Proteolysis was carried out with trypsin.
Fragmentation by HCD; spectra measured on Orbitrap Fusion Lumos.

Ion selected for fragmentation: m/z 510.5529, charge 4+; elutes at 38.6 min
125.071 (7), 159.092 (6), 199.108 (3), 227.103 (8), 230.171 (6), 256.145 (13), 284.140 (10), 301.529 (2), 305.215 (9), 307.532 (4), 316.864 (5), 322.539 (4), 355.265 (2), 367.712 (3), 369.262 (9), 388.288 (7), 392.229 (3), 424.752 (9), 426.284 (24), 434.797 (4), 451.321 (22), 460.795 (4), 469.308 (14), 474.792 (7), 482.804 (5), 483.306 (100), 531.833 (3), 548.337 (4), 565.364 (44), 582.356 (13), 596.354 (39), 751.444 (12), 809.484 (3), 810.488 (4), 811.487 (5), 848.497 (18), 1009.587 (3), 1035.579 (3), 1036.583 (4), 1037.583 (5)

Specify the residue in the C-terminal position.
K = lysine.

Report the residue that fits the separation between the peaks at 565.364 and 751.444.
The gap equals 186.080 and corresponds to tryptophan (W), which has a residue mass of 186.079.

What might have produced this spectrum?
1. (tmtpro)-K(tmtpro)NNPEPWNK(tmtpro) (confidence 0.99)

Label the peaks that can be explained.
mz,ion
159.092,imm(W)
199.108,internal-PE-CO
227.103,internal-PE
256.145,internal-PW-CO
284.140,internal-PW
305.215,cleaved tag
367.712,y3-NH3++
369.262,b1++
424.752,y4++
426.284,b2++
451.321,y1
474.792,b3-NH3++
483.306,b3++
531.833,b4++
548.337,y2-NH3
565.364,y2
596.354,b5++
751.444,y3
848.497,y4

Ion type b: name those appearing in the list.
b1, b2, b3, b4 and b5.